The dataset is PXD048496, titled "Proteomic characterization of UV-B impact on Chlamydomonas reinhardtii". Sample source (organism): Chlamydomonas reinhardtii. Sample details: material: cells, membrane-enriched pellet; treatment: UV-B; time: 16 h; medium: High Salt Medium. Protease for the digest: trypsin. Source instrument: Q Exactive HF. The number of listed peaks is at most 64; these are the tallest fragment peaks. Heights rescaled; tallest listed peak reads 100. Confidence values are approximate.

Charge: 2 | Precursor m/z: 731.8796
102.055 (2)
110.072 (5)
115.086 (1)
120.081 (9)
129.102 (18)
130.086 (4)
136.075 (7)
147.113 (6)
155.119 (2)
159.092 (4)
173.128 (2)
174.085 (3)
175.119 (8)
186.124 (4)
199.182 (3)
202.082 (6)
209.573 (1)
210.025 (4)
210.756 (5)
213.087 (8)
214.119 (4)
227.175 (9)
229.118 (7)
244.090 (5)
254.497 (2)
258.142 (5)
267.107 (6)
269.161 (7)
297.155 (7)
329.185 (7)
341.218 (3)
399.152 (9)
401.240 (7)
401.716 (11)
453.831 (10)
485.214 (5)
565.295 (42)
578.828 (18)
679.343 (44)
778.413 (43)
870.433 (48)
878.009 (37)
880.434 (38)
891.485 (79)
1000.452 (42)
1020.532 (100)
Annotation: 147.113 y_1 +K, 565.295 y_5, 679.343 y_6 +N, 778.413 y_7 +V, 891.485 y_8 +L, 1020.532 y_9 +E, 202.082 b_3 +GGS, 129.102 y_1-H2O, 130.086 y_1-NH3, 297.155 b_4-H2O, 174.085 a_3, 186.124 int VN-CO, 214.119 int VN, 258.142 int GSI, 102.055 immonium E, 136.075 immonium Y
Candidate: GGSIQELVNPSAYK (99%)
Molecular formula: C64H103N17O22
Monoisotopic mass: 1461.7464 Da
Share of listed intensity explained: 54%
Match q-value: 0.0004
Species: Chlamydomonas reinhardtii
Observed mass: 1461.745 Da
Stretches of unproven order: G1-S3, I4-Q5, P10-Y13